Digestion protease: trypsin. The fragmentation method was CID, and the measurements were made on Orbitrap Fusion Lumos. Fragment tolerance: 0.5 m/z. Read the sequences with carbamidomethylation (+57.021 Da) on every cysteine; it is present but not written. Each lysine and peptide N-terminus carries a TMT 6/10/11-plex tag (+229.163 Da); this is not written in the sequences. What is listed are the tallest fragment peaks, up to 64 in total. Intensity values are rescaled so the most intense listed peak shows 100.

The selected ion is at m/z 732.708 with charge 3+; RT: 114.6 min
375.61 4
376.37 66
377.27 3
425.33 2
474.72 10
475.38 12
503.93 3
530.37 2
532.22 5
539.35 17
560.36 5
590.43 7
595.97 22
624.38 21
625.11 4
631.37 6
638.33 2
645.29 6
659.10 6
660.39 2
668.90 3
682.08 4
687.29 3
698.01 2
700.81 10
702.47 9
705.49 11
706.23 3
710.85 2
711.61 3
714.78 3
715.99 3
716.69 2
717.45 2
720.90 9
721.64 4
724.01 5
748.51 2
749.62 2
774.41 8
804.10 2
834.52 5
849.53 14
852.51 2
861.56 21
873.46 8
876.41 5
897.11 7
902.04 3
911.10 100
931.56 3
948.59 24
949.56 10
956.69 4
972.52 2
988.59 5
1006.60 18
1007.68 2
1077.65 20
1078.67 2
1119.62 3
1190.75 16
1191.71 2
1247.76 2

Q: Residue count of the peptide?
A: The peptide is 15 residues long.

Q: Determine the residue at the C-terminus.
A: Lysine (K)

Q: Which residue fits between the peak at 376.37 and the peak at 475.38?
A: Between the peaks lies a gap of 99.01, matching valine (V), for which the residue mass is 99.07.

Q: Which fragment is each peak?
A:
376.37,y1 +K
475.38,y2 +V
1119.62,y8
560.36,y8^2+
717.45,y11^2+ +SVQ
1077.65,b7
539.35,b7^2+
861.56,b13^2+
911.10,b14^2+ +V
530.37,b7-H2O^2+
624.38,y9^2+ or b9^2+
949.56,y6 or b6
377.27,y1 isotope
1078.67,b7 isotope

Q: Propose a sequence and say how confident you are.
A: EEQM(+15.99)SVQGICADQVK, 85%; or EEQM(+15.99)SVQIGCADQVK, 10%
The peaks leave doubt about the order of one residue pair.

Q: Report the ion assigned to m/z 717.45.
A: The signal at m/z 717.45 corresponds to y11^2+, namely the last 11 residues (SVQGICADQVK), charge 2+.